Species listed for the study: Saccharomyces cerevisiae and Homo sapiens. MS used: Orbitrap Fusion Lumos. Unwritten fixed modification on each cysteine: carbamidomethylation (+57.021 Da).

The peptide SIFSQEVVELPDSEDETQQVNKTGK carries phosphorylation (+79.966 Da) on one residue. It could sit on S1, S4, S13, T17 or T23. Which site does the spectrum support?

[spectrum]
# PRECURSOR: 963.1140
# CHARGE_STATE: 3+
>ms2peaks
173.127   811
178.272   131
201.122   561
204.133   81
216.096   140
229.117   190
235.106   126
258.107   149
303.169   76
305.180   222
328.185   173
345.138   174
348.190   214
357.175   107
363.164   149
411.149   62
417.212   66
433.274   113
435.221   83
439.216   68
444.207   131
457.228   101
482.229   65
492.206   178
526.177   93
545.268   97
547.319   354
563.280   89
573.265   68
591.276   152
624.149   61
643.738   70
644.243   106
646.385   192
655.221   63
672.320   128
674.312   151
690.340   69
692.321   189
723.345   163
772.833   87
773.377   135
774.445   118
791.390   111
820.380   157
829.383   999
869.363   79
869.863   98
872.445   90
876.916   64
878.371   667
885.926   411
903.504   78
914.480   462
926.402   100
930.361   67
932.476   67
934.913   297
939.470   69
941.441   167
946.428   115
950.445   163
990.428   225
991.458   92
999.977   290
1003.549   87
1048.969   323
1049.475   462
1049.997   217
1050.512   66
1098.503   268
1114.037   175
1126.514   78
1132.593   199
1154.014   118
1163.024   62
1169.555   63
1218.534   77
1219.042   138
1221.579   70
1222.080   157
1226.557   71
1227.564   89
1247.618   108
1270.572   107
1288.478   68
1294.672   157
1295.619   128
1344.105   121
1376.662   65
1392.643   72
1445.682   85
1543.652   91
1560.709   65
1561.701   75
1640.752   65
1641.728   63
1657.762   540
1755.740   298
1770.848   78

When tested against y9 at 1003.549, y11 at 1247.618 and y12 at 1376.662, the placement at S13 holds and the placement at T17 does not. For y15^2 at 878.371, y16^2 at 934.913 and y18^2 at 1048.969, S13 gives a match and placement on S4 gives none. Ion(s) y3 at 305.180, y5 at 547.319 and y6 at 646.385: match for S13, no match for T23. The modified residue is S13: SIFSQEVVELPDS(ph)EDETQQVNKTGK.

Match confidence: secure
Peaks accounted for: 204.133 is y2, 305.180 is y3, 433.274 is y4, 547.319 is y5, 646.385 is y6, 774.445 is y7, 1003.549 is y9, 1247.618 is y11, 1376.662 is y12, 1543.652 is y13, 878.371 is y15^2, 934.913 is y16^2, 1048.969 is y18^2, 1098.503 is y19^2, 1163.024 is y20^2, 1270.572 is y22^2, 1344.105 is y23^2, 201.122 is b2, 348.190 is b3, 435.221 is b4, 563.280 is b5, 692.321 is b6, 791.390 is b7, 1132.593 is b10, 1755.740 is b15, 1445.682 is y13-H3PO4, 723.345 is y13-H3PO4^2, 1560.709 is y14-H3PO4, 829.383 is y15-H3PO4^2, 869.363 is y15-H2O^2, 869.863 is y15-NH3^2, 1770.848 is y16-H3PO4, 885.926 is y16-H3PO4^2, 926.402 is y16-NH3^2, 950.445 is y17-H3PO4^2, 990.428 is y17-H2O^2, 999.977 is y18-H3PO4^2, 1114.037 is y20-H3PO4^2, 1154.014 is y20-H2O^2, 1218.534 is y21-NH3^2, 1221.579 is y22-H3PO4^2, 417.212 is b4-H2O, 545.268 is b5-H2O, 674.312 is b6-H2O, 773.377 is b7-H2O, 872.445 is b8-H2O, 1657.762 is b15-H3PO4, 173.127 is a2, 216.096 is internal-SQ, 229.117 is internal-EV, 235.106 is internal-FS, 258.107 is internal-QE, 328.185 is internal-EVV, 345.138 is internal-SQE, 357.175 is internal-QEV, 363.164 is internal-FSQ, 444.207 is internal-SQEV, 457.228 is internal-EVVE, 492.206 is internal-FSQE, 624.149 is internal-PDS(ph)ED, 1049.475 is y18^2 isotope, 1219.042 is y21-NH3^2 isotope, 1222.080 is y22-H3PO4^2 isotope, 1561.701 is y14-H3PO4 isotope